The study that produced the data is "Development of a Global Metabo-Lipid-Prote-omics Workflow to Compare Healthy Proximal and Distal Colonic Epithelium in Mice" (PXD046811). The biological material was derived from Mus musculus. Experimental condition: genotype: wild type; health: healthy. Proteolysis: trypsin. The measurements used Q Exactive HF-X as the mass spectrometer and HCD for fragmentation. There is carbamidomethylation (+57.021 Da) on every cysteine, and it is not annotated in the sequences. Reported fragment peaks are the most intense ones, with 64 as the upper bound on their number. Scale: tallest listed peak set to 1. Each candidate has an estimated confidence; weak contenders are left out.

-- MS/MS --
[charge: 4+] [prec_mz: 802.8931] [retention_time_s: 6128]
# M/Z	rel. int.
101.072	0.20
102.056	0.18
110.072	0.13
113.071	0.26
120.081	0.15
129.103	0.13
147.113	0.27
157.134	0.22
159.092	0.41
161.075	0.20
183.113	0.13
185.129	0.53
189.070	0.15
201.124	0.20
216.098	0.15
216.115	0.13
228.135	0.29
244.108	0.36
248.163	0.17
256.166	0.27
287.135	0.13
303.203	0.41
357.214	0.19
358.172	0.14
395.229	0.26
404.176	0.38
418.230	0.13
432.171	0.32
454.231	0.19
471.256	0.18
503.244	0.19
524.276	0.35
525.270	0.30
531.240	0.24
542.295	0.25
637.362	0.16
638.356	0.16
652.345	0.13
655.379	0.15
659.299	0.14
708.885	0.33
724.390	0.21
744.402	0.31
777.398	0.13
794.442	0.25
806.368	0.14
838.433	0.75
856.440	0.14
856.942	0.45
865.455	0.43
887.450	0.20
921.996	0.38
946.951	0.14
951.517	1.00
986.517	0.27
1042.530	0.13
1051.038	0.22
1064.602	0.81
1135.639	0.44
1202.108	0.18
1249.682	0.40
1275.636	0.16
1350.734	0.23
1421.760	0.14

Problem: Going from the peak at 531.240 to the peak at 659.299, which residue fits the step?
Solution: The spacing comes out at 128.059. That corresponds to glutamine (Q), residue mass 128.059.

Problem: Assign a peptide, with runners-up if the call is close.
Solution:
#1 GMGWVQFSSQEELQNALQQEHHIIDGVK (prob. 0.99)

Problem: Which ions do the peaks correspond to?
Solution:
101.07	imm Q
102.06	imm E
110.07	imm H
120.08	imm F
129.10	y1-H2O
147.11	y1
159.09	imm W
161.08	a2
189.07	b2
303.20	y3
404.18	a4
418.23	y4
432.17	b4
503.24	a5
531.24	b5
652.35	y11^2
659.30	b6
708.89	y12^2
744.40	y13^2
806.37	b7
856.94	y15-NH3^2
865.46	y15^2
922.00	y16^2
986.52	y17^2
1042.53	y18-NH3^2
1051.04	y18^2
1202.11	y21^2
1275.64	y22^2

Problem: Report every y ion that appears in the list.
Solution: y1, y3, y4, y11, y12, y13, y15, y16, y17, y18, y21 and y22.